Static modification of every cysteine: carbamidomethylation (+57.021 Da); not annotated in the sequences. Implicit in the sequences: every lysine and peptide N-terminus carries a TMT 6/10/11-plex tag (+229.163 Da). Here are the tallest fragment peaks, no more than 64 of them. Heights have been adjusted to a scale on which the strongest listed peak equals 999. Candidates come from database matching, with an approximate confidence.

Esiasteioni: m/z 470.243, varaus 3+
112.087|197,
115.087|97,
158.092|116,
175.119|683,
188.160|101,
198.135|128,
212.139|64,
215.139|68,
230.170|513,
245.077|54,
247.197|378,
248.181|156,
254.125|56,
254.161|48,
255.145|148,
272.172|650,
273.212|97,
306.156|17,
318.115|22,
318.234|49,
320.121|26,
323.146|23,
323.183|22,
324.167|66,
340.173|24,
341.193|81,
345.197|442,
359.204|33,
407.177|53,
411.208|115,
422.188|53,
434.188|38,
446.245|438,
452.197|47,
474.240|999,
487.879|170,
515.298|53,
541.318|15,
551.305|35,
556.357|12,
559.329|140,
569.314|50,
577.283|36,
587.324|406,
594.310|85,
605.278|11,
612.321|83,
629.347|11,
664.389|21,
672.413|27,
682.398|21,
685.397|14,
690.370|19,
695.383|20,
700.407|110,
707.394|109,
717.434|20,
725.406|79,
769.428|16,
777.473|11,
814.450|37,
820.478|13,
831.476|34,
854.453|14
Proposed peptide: DEILNRS(ph)PR
Assignment confidence: 99%
Could also be: none in contention
Chemical formula: C53[13C]4H99N17[15N]O21P | Protein match: Calnexin (CANX, P27824) | Residues: 577-585
Annotation: y1 at 175.119, y2 at 272.172, b1 at 345.197, b2 at 474.240, b3 at 587.324, b4 at 700.407, b5 at 814.450, y1-NH3 at 158.092, y2-H2O at 254.161, y2-NH3 at 255.145, y3-H3PO4 at 341.193, b3-H2O at 569.314, b4-H2O at 682.398, a2 at 446.245, a3 at 559.329, a4 at 672.413, R-NH3 immonium at 112.087, whole tag at 230.170

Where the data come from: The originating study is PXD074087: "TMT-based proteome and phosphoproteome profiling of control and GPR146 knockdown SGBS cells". Organism: Homo sapiens. Sample details: strain: SGBS; material: preadipocyte cells; extract: TiO2-enriched phosphopeptides; multiplexed conditions: control and GPR146 knockdown, 3 replicates each. Peptides were generated by digestion with trypsin. Spectra from Orbitrap Fusion Lumos, fragmentation method HCD.